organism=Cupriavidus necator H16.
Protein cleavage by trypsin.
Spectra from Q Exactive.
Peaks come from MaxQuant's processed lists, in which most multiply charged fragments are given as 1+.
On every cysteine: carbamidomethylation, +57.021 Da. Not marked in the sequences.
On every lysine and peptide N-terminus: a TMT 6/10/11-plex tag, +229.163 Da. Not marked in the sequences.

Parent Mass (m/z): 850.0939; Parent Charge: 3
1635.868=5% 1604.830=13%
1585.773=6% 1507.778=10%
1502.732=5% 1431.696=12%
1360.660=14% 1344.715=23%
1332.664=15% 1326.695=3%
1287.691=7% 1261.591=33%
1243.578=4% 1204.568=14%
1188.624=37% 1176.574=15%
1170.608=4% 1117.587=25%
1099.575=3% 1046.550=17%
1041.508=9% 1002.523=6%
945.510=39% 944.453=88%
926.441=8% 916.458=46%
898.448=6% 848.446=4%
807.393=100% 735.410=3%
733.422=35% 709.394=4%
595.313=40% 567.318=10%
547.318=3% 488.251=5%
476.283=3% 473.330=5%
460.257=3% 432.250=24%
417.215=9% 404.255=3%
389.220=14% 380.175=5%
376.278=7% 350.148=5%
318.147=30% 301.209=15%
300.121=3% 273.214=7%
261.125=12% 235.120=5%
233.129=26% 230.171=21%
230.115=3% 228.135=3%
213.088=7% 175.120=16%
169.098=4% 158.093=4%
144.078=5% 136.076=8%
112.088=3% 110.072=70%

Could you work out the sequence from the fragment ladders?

The 3+ precursor at m/z 850.0939 corresponds to a neutral mass of 2547.260 Da.

y series read C-terminus first; origin at water plus a proton (19.018):
y1 175.120: +156.102 = R
y(n) 476.283: +301.163 = an open gap
y(n) 547.318: +71.035 = A
y(n) 733.422: +186.104 = possibly S + V
y(n) 848.446: +115.024 = D
y(n) 945.510: +97.064 = P
y(n) 1046.550: +101.040 = T
y(n) 1117.587: +71.037 = A
y(n) 1188.624: +71.037 = A
y(n) 1287.691: +99.067 = V
y(n) 1344.715: +57.024 = G
y(n) 1507.778: +163.063 = Y
y(n) 1604.830: +97.052 = P
Difference between MH+ and the last y ion: 943.44 = an open gap

Starting from a proton (1.007), the b series reads from the N-terminus:
b1 301.209: +300.202 = A with the terminal +229.16
b2 432.250: +131.041 = M
b3 595.313: +163.063 = Y
b5 807.393: +212.080 = possibly D + P
b6 944.453: +137.060 = H
b7 1041.508: +97.055 = P
b8 1204.568: +163.060 = Y
b9 1261.591: +57.023 = G
b10 1360.660: +99.069 = V
b11 1431.696: +71.036 = A
b12 1502.732: +71.036 = A

The steps fix AMY{212.080}HPYGVAATPD{186.104}A{301.163}R, where a mass stands for residues that they leave open.

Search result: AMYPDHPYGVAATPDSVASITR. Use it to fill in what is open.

PD accounts for the 212.080 gap (calc. 212.080).
SV accounts for the 186.104 gap (calc. 186.100).
SIT accounts for the 301.163 gap (calc. 301.164).
Calculated mass 2547.263 Da; observed 2547.260 Da.

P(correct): 0.99
Peak annotations: immonium H = 110.072; immonium R-NH3 = 112.088; immonium Y = 136.076; y1-NH3 = 158.093; y1 = 175.120; int(PD) = 213.088; int(GVA) = 228.135; whole tag = 230.171; int(YP-CO) = 233.129; int(HP) = 235.120; int(YP) = 261.125; a1 = 273.214; int(PDS) = 300.121; b1 = 301.209; int(PYG) = 318.147; int(PDH) = 350.148; a2 = 404.255; int(PYGV) = 417.215; b2 = 432.250; y4 = 476.283; int(PYGVA) = 488.251; y5 = 547.318; a3 = 567.318; b3 = 595.313; y7 = 733.422; b5 = 807.393; y8 = 848.446; a6 = 916.458; b6-H2O = 926.441; b6 = 944.453; y9 = 945.510; b7 = 1041.508; y10 = 1046.550; y11-H2O = 1099.575; y11 = 1117.587; y12-H2O = 1170.608; a8 = 1176.574; y12 = 1188.624; b8 = 1204.568; b9-H2O = 1243.578; b9 = 1261.591; y13 = 1287.691; y14-H2O = 1326.695; a10 = 1332.664; y14 = 1344.715; b10 = 1360.660; b11 = 1431.696; b12 = 1502.732; y15 = 1507.778; b13-H2O = 1585.773; y16 = 1604.830